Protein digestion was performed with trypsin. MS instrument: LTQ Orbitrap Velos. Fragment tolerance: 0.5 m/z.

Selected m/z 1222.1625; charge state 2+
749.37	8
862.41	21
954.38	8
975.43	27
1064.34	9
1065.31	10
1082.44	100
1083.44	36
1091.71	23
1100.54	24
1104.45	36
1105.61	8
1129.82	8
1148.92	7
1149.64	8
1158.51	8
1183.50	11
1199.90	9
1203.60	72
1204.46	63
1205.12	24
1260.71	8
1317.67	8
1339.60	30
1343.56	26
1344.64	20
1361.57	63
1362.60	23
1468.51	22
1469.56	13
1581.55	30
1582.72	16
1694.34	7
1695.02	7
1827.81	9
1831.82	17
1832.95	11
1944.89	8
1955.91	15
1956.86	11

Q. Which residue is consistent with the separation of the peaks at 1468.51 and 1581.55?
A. The gap amounts to 113.04; the matching residue is leucine or isoleucine (L/I) at residue mass 113.08.

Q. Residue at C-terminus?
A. Lysine [K].

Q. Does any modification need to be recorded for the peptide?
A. Modifications to report: none.

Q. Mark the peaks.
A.
1082.44,y10
1203.60,b12
1361.57,b14
1204.46,b12 13C
1104.45,b11
1083.44,y10 13C
1339.60,y13
1581.55,y15
975.43,b10
1343.56,b14-H2O
1100.54,b22 2+
1362.60,b14 13C
1468.51,y14
862.41,b9
1831.82,y17
1582.72,y15 13C
1955.91,b20
1469.56,y14 13C
1832.95,y17 13C
1956.86,b20 13C
1183.50,y11
1065.31,y10-NH3 or y20 2+
1064.34,y10-H2O
1827.81,b19
749.37,b8
1129.82,y22 2+
1944.89,y18
1105.61,b11 13C
1260.71,b13
1148.92,b23 2+

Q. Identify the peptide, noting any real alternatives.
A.
  GQAGGKLHIIEVGTPPTGNQPFPK: 0.99

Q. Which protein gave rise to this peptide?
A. Clathrin heavy chain 1 (CLTC, Q00610), residues 222 to 245.

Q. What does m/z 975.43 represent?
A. The ion b10 accounts for m/z 975.43: the first 10 residues (GQAGGKLHII), charge 1+.